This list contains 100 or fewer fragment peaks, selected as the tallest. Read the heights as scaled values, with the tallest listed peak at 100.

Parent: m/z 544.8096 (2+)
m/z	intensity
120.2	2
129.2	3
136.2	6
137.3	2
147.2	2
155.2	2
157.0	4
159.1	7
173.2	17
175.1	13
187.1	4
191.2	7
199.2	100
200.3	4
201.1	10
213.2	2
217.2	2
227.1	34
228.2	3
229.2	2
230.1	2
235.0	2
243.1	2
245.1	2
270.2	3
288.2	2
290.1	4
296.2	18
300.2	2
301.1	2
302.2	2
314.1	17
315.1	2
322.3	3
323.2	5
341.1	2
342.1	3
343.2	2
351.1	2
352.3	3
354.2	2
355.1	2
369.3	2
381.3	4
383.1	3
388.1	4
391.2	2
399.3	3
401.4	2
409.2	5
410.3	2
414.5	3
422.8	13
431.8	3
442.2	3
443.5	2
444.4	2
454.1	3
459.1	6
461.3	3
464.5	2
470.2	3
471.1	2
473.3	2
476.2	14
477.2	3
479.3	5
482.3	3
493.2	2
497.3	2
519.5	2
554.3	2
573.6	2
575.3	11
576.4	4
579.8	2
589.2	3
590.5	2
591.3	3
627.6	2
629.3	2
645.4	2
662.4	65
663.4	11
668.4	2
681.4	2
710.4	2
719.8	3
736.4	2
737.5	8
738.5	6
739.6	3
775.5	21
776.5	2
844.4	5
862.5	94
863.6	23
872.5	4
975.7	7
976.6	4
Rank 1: LLSISVWDR
Match probability: 0.99
Chemical formula: C50H81N13O14; Theoretical neutral mass: 1087.6026 Da; Precursor mass error: +1.9 ppm; Intensity explained: 67%; Bonds covered: 8 of 8; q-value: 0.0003; From protein: Ribosome-recycling factor (frr, A9W4H6); Neutral mass: 1087.605 Da; Residues the ladder does not order: none
Fragment annotation: 159.1 is imm. W; 175.1 is y1; 199.2 is a2; 227.1 is b2; 290.1 is y2; 296.2 is b3-18; 314.1 is b3; 409.2 is b4-18; 410.3 is b4-18 13C; 422.8 is y7-18^2; 476.2 is y3; 477.2 is y3 13C; 575.3 is y4; 576.4 is y4 13C; 662.4 is y5; 663.4 is y5 13C; 775.5 is y6; 776.5 is y6 13C; 844.4 is y7-18; 862.5 is y7; 863.6 is y7 13C; 975.7 is y8; 976.6 is y8 13C

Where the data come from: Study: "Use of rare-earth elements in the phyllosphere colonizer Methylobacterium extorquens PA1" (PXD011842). Sample origin: Methylorubrum extorquens PA1. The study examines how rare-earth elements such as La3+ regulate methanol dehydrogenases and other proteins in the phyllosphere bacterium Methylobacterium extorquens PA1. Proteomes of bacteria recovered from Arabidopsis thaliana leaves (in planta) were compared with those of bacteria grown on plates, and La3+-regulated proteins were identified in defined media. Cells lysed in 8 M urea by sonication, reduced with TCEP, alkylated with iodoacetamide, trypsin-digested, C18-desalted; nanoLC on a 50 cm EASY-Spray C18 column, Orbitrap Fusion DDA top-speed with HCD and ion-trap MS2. The sample: strain: PA1; material: bacterial cells. Enzyme: trypsin. Fragmentation by HCD; spectra measured on Orbitrap Fusion. Fragment m/z values are accurate only to about 0.5.